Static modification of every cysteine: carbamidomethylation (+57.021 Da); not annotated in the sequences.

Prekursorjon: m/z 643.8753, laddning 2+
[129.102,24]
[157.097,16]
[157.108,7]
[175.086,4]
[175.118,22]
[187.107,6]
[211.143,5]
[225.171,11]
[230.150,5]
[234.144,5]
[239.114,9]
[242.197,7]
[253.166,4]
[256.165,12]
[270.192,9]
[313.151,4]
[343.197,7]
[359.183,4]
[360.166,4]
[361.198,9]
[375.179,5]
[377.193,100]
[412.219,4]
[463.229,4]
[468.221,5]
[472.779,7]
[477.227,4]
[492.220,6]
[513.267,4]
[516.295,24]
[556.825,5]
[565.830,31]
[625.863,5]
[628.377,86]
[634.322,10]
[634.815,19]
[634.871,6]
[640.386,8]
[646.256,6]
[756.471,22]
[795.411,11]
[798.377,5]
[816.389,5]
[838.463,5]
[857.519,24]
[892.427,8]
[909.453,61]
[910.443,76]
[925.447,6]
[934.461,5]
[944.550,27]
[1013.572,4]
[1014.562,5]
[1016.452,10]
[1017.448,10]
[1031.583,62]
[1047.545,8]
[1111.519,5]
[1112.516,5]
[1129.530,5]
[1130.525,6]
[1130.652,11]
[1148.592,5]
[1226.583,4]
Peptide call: GVVSSTKPSAVVR
Reliability: 99%
Modified residues: none
Formula: C55H99N17O18
Monoisotopic mass: 1285.7354 Da
Precursor error: +0.5 ppm
Matched intensity: 45%
Backbone bonds with an ion: 7 of 12
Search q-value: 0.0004
Protein match: Hypothetical lipoprotein (Fjoh_4268, A5FBZ6)
Marked peaks: y6 (628.377), y10 (1031.583), y11^2+ (565.830), y9 (944.550), y8 (857.519), a2 (129.102), y10^2+ (516.295), y1 (175.118), y7 (756.471), b2 (157.097), b3 (256.165), y11 (1130.652), y9^2+ (472.779), y1-H2O (157.108), b4 (343.197), precursor-H2O^2+ (634.871), int. VS (187.107), int. TK (230.150), y10-NH3 (1014.562), b6-H2O (513.267), b5-H2O (412.219)

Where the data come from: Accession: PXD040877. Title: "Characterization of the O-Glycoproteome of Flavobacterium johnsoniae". The sample was sourced from Flavobacterium johnsoniae UW101. Sample conditions: strain: UW101; extract: SDS-PAGE gel bands, trypsin digest. Peptides were produced with trypsin as the protease. Measurements were performed with Orbitrap Fusion Lumos as the instrument.